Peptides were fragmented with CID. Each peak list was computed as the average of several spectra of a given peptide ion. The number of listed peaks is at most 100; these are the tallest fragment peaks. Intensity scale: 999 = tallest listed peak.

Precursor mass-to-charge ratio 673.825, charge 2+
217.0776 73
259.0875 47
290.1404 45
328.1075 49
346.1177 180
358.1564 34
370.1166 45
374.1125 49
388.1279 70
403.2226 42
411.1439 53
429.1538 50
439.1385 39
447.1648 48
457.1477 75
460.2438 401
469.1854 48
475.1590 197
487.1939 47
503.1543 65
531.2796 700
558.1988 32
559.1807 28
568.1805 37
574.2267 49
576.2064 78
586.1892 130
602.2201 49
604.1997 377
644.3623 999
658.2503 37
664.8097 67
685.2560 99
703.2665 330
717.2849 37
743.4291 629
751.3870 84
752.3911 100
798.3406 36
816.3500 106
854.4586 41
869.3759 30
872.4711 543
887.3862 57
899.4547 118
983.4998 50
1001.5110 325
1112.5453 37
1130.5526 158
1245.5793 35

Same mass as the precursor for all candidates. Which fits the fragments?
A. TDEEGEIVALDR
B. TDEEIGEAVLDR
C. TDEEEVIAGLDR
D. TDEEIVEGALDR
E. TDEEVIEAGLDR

Option: C; peptide: TDEEEVIAGLDR.

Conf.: 99%
Peaks accounted for:
* 290.1404 = y2
* 403.2226 = y3
* 460.2438 = y4
* 531.2796 = y5
* 644.3623 = y6
* 743.4291 = y7
* 872.4711 = y8
* 1001.5110 = y9
* 1130.5526 = y10
* 1245.5793 = y11
* 217.0776 = b2
* 346.1177 = b3
* 475.1590 = b4
* 604.1997 = b5
* 703.2665 = b6
* 816.3500 = b7
* 887.3862 = b8
* 854.4586 = y8-H2O
* 983.4998 = y9-H2O
* 1112.5453 = y10-H2O
* 328.1075 = b3-H2O
* 457.1477 = b4-H2O
* 586.1892 = b5-H2O
* 685.2560 = b6-H2O
* 798.3406 = b7-H2O
* 869.3759 = b8-H2O
* 447.1648 = a4
* 576.2064 = a5
* 664.8097 = parent-H2O++
* 259.0875 = internal EE
* 358.1564 = internal EEV
* 370.1166 = internal EEE-H2O
* 374.1125 = internal DEE
* 388.1279 = internal EEE
* 487.1939 = internal EEEV
* 503.1543 = internal DEEE